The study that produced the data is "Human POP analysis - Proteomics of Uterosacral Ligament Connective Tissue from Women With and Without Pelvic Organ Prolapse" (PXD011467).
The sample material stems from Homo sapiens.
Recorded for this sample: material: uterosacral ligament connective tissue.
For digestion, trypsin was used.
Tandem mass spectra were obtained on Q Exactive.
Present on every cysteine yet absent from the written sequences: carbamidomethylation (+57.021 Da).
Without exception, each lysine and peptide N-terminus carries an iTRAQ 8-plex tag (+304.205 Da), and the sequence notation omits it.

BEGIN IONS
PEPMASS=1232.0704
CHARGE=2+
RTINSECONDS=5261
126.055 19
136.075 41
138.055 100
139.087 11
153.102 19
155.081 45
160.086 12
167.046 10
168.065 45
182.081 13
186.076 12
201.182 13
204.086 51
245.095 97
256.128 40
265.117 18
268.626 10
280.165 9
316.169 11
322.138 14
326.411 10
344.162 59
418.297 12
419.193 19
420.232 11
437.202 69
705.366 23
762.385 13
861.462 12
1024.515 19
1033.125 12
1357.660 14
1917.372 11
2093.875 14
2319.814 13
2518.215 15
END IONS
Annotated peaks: 182.081 [y1]; 437.202 [y4]; 420.232 [b1]; 705.366 [b4]; 762.385 [b5]; 861.462 [b6]; 1024.515 [b7]; 1357.660 [b10]; 265.117 [y2-H2O]; 322.138 [y3-H2O]; 419.193 [y4-H2O]; 256.128 [internal PGT]; 344.162 [internal PM[Oxidation]V]; 136.075 [immonium Y]
Peptide candidates:
  DLGDGVYGFEYYPM[Oxidation]VPGTY (55%)
  DLGDGVYGFEYYP[Oxidation]MVPGTY (30%)
The fragments leave the site open.
From protein: Filamin-A (FLNA, P21333); Location: 532-550; Neutral mass: 2462.126 Da